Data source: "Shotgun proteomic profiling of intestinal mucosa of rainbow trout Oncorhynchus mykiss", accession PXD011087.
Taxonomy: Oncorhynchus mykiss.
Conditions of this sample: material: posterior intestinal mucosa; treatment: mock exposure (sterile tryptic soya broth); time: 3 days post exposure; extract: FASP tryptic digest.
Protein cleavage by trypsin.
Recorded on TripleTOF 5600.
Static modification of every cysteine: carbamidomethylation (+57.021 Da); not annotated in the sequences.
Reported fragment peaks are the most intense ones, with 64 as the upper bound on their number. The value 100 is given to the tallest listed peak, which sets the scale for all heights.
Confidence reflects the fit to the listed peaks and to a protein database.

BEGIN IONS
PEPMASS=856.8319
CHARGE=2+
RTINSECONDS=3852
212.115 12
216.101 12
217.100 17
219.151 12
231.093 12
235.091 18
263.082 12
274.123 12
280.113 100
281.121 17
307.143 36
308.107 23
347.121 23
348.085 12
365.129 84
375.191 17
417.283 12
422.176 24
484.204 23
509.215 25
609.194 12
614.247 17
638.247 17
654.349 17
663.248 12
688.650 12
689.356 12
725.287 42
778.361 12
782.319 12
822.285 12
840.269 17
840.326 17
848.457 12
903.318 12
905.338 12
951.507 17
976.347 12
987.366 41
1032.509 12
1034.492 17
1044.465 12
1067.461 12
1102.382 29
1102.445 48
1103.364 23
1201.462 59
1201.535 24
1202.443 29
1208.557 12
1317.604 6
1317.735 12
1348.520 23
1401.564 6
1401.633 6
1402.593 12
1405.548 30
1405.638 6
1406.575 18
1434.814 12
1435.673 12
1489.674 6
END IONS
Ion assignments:
- 307.143: y2 +CK
- 422.176: y3 +D
- 638.247: y5 +ES
- 725.287: y6 +S
- 987.366: y8 +FD
- 1102.382: y9 +D
- 1201.462: y10 +V
- 1348.520: y11 +F
- 1405.548: y12 +G
- 308.107: b2 +CF
- 365.129: b3 +G
- 822.285: y7-H2O
- 347.121: b3-H2O
- 280.113: a2
Proposed sequence: CFGFVDFDSESDCK (near certain)
Elemental formula: C73H101N17O27S2
Bonds covered: 9 of 13
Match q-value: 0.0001
Residues whose order the peaks leave open: C1-F2, F7-D8, E10-S11, C13-K14